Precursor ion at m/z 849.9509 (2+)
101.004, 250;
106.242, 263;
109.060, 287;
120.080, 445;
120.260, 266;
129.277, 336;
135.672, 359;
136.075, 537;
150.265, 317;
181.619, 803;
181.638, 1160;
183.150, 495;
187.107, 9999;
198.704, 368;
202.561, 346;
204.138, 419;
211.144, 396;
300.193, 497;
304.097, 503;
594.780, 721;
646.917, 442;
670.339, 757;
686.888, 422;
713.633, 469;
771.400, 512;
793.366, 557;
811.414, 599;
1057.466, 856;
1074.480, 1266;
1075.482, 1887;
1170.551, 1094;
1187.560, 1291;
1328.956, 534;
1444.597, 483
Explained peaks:
m/z 187.107: y2 +PA
m/z 300.193: y3 +I
m/z 670.339: b6
m/z 771.400: b7 +T
m/z 1074.480: b10 +GMD
m/z 1187.560: b11 +L
m/z 1057.466: b10-17
m/z 1170.551: b11-17
m/z 183.150: int IP-28
m/z 211.144: int IP
m/z 304.097: int GMD
ID: QLEDALTGMDLVIIPA
Estimated confidence: 90%
Modifications: none
Precursor mass error: -2.2 ppm
Explained intensity: 59%
Backbone bonds with an ion: 6 of 15
Measured neutral mass: 1697.887 Da
Cleavage: one end was not made by the enzyme
Residues the ladder does not order: Q1-L6, G8-D10, V12-I13, P15-A16

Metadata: Sample species: Arabidopsis thaliana. Experimental condition: genotype: DCS2 overexpression (YFP tag); treatment: immunoprecipitation bait DCS2 (YFP tag). The enzyme used for digestion was trypsin. The spectra come from Orbitrap Fusion, and fragmentation was by HCD.